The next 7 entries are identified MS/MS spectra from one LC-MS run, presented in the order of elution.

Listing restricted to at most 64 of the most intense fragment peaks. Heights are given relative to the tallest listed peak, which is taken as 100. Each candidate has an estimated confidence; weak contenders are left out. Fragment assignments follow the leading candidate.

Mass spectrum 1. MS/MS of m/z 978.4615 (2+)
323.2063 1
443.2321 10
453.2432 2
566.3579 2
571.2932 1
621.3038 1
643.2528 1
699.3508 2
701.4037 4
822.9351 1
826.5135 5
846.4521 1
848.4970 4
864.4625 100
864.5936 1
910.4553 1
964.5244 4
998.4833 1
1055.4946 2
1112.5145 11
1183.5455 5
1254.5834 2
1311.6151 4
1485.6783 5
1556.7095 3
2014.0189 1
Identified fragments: y5 443.2321, y7 571.2932, y9 699.3508, y14 998.4833, y15 1055.4946, y16 1112.5145, y17 1183.5455, y18 1254.5834, y19 1311.6151, y21 1485.6783, y22 1556.7095, b6-H2O 453.2432
Best hit: GTVAAASSGAAGGGGGGAGAGAPGGGR, good
Modified residues: none | Elemental formula: C76H126N30O31 | Theoretical neutral mass: 1954.9205 Da | Intensity explained: 27% | Observed mass: 1954.908 Da

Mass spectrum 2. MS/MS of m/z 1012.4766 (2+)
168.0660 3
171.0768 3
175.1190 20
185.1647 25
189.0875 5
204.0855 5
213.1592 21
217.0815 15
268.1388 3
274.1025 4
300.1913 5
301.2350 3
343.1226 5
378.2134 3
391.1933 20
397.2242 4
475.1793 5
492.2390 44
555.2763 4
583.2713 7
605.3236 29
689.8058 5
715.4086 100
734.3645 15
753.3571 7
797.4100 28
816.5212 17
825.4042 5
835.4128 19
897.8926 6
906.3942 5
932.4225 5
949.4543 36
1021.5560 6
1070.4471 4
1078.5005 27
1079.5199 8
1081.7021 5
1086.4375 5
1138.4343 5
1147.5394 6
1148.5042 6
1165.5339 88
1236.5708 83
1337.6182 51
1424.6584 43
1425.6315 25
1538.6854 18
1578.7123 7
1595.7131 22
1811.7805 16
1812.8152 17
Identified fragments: y1 175.1190, y3 391.1933, y4 492.2390, y5 605.3236, y6 734.3645, y7 835.4128, y8 949.4543, y9 1078.5005, y10 1165.5339, y10²⁺ 583.2713, y11 1236.5708, y12 1337.6182, y13 1424.6584, y14 1538.6854, y15 1595.7131, y17 1811.7805, y17²⁺ 906.3942, b2 213.1592, b3 300.1913, y8-NH3 932.4225, y10-NH3 1148.5042, y17-NH3²⁺ 897.8926, a2 185.1647, ST-H2O internal 171.0768, ST internal 189.0875, SE internal 217.0815, SEG internal 274.1025
Best hit: LVSEGNSTASENTEITSER, firm
Modified residues: none | Elemental formula: C80H134N24O37 | Theoretical neutral mass: 2022.9342 Da | Intensity explained: 69% | Observed mass: 2022.939 Da

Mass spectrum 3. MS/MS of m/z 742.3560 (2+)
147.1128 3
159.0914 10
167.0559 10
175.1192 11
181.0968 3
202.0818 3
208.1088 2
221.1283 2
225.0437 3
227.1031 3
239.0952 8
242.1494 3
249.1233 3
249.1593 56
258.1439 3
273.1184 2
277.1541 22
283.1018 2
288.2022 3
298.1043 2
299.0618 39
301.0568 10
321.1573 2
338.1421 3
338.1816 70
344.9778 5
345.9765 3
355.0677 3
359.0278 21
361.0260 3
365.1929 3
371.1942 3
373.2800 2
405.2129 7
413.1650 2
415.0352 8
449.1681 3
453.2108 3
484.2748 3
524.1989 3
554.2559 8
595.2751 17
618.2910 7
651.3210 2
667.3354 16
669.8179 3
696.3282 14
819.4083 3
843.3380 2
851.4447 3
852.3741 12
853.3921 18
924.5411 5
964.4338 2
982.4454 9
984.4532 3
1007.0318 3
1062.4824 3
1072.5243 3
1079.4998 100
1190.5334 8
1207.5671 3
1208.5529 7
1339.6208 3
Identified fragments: y1 175.1192, y2 338.1816, y3 453.2108, y4 554.2559, y5 667.3354, y8 982.4454, y9 1079.4998, y10 1207.5671, b2 277.1541, b3 405.2129, y2-NH3 321.1573, y8-H2O 964.4338, y10-NH3 1190.5334, y10-H2O²⁺ 595.2751, a2 249.1593, PE internal 227.1031, IQ internal 242.1494, PEGE internal 413.1650
Best hit: YIQPEGEITDYR, firm
Modified residues: none | Elemental formula: C66H98N16O23 | Theoretical neutral mass: 1482.6991 Da | Intensity explained: 56% | Observed mass: 1482.697 Da

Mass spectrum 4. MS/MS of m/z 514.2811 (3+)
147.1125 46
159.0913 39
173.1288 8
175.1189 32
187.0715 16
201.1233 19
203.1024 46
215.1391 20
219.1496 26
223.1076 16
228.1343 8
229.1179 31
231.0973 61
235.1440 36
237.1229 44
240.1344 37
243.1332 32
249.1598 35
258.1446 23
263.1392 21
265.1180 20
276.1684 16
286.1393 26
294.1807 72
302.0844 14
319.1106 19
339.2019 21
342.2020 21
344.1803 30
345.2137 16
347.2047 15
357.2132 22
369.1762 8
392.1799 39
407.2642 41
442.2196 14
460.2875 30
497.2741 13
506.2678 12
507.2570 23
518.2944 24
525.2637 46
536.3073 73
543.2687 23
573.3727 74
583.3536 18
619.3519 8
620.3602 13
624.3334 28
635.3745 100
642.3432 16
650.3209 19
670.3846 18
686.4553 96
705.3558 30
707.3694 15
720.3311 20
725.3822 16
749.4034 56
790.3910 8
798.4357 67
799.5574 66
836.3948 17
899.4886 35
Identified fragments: y1 147.1125, y2 294.1807, y3 407.2642, y4 536.3073, y5 635.3745, y6 798.4357, y7 899.4886, b2 258.1446, b3 357.2132, b6 642.3432, b11²⁺ 624.3334, y2-H2O 276.1684, y4-H2O 518.2944, b2-H2O 240.1344, b3-H2O 339.2019, b5-H2O 525.2637, b5-H2O²⁺ 263.1392, b7-H2O 725.3822, VGE internal 286.1393, VEL internal 342.2020, YVE internal 392.1799
Best hit: EKVGEVTYVELFK, firm
Modified residues: none | Elemental formula: C72H113N15O22 | Theoretical neutral mass: 1539.8185 Da | Intensity explained: 40% | Observed mass: 1539.821 Da

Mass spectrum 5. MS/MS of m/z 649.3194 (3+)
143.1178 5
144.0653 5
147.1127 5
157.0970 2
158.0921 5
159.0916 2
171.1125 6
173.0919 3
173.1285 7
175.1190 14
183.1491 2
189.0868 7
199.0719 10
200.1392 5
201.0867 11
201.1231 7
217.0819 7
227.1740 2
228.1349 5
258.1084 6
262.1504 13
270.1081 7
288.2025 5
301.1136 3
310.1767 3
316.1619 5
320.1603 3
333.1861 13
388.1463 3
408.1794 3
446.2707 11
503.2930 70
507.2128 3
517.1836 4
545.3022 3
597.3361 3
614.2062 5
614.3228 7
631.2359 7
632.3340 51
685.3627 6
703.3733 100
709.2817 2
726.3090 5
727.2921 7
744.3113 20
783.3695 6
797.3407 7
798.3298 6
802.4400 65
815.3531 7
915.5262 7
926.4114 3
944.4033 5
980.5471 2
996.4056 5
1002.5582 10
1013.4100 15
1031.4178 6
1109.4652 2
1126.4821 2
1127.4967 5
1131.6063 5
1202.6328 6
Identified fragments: y1 175.1190, y2 262.1504, y3 333.1861, y4 446.2707, y5 503.2930, y6 632.3340, y7 703.3733, y8 802.4400, y9 915.5262, y10 1002.5582, y11 1131.6063, y12 1202.6328, b2 217.0819, b4 388.1463, b5 517.1836, b6 631.2359, b7 744.3113, b8 815.3531, b9 944.4033, b10 1031.4178, y1-NH3 158.0921, y3-NH3 316.1619, y6-H2O 614.3228, y7-H2O 685.3627, b2-H2O 199.0719, b6-NH3 614.2062, b7-H2O 726.3090, b7-NH3 727.2921, b8-H2O 797.3407, b8-NH3 798.3298, b10-H2O 1013.4100, b11-NH3 1127.4967, a2 189.0868, VA-CO internal 143.1178, VA internal 171.1125, AE-CO internal 173.0919, SL-CO internal 173.1285, NI-CO internal 200.1392, AE internal 201.0867, SL internal 201.1231, NI internal 228.1349, AEG internal 258.1084, NGE internal 301.1136
Best hit: DTNGENIAESLVAEGLASR, firm
Modified residues: none | Elemental formula: C79H132N24O33 | Theoretical neutral mass: 1944.9389 Da | Intensity explained: 89% | Observed mass: 1944.936 Da

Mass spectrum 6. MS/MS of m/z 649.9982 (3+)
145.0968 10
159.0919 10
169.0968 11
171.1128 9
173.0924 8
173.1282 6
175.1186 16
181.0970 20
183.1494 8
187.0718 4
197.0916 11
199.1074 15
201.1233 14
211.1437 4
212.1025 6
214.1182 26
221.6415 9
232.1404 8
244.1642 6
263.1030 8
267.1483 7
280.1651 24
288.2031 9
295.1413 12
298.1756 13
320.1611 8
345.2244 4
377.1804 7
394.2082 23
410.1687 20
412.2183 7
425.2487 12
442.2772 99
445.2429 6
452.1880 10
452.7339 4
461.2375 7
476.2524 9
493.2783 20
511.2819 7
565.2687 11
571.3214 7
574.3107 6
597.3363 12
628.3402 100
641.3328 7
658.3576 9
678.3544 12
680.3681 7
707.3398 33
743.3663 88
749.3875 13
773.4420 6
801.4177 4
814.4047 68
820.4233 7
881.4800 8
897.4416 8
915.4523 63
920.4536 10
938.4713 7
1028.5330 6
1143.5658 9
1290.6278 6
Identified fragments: y1 175.1186, y2 232.1404, y3 345.2244, y4 442.2772, y4²⁺ 221.6415, y5 571.3214, y6 628.3402, y7 743.3663, y8 814.4047, y9 915.4523, y10 1028.5330, y11 1143.5658, y12 1290.6278, b2 214.1182, b4 412.2183, b5 511.2819, b6 658.3576, b8 920.4536, y4-NH3 425.2487, y9-H2O 897.4416, b2-NH3 197.0916, b4-H2O 394.2082, b5-H2O 493.2783, b6-NH3 641.3328, TA-CO internal 145.0968, LG internal 171.1128, TA internal 173.0924, TV-CO internal 173.1282, PT-H2O internal 181.0970, PL-CO internal 183.1494, AD internal 187.0718, PT internal 199.1074, TV internal 201.1233, PL internal 211.1437, NP internal 212.1025, FD internal 263.1030, FF-CO internal 267.1483, PTV-H2O internal 280.1651, FF internal 295.1413, PTV internal 298.1756, FFD internal 410.1687, PTVF internal 445.2429, PTVFFD internal 707.3398
Best hit: VNPTVFFDITADGEPLGR, firm
Modified residues: none | Elemental formula: C88H134N22O28 | Theoretical neutral mass: 1946.9738 Da | Intensity explained: 83% | Observed mass: 1946.973 Da

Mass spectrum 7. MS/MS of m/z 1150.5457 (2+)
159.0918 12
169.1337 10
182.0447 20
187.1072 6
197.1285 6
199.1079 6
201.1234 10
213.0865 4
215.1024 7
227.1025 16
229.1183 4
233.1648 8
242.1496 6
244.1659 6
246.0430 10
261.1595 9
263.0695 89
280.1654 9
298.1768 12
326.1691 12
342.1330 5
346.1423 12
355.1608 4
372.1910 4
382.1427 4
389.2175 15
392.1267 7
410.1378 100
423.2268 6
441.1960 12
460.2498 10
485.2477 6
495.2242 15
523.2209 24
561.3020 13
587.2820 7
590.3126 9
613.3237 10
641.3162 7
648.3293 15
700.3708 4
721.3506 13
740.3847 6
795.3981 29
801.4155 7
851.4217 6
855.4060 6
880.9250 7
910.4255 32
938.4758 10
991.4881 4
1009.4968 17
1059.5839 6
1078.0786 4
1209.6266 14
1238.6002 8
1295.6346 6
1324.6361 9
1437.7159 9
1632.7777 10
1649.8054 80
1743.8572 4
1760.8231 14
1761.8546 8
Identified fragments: y3 389.2175, y4 460.2498, y5 561.3020, y6 648.3293, y7 795.3981, y8 910.4255, y9 1009.4968, y11 1209.6266, y12 1324.6361, y13 1437.7159, y15 1649.8054, b2 263.0695, b3 410.1378, b4 523.2209, y3-NH3 372.1910, y9-H2O 991.4881, y15-NH3 1632.7777, y16-NH3 1760.8231, y16-NH3²⁺ 880.9250, b3-CH4SO 346.1423, b3-H2O 392.1267, b5-CH4SO 587.2820, a3 382.1427, a4 495.2242, VD-CO internal 187.1072, SL internal 201.1234, PD internal 213.0865, VD internal 215.1024, DL internal 229.1183, FL-CO internal 233.1648, LQ internal 242.1496, FL internal 261.1595, PDL internal 326.1691, PDLD internal 441.1960, PDLDSL internal 641.3162
Best hit: DM(ox)FLQPDLDSLVDFSTANQK, firm
Modified residues: oxidation on M2 | Elemental formula: C100H154N24O36S | Theoretical neutral mass: 2299.0678 Da | Intensity explained: 72% | Observed mass: 2299.077 Da

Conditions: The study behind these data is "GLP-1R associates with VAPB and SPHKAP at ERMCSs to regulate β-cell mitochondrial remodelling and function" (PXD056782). This one is from Rattus norvegicus. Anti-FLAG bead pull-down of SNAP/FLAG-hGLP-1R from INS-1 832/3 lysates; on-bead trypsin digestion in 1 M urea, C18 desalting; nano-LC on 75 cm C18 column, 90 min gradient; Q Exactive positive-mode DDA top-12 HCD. Conditions of this sample: material: beta cell line (insulinoma cells); extract: anti-FLAG co-immunoprecipitate, on-bead tryptic digest. Proteolytic enzyme: trypsin. Run on Q Exactive, fragmented with HCD.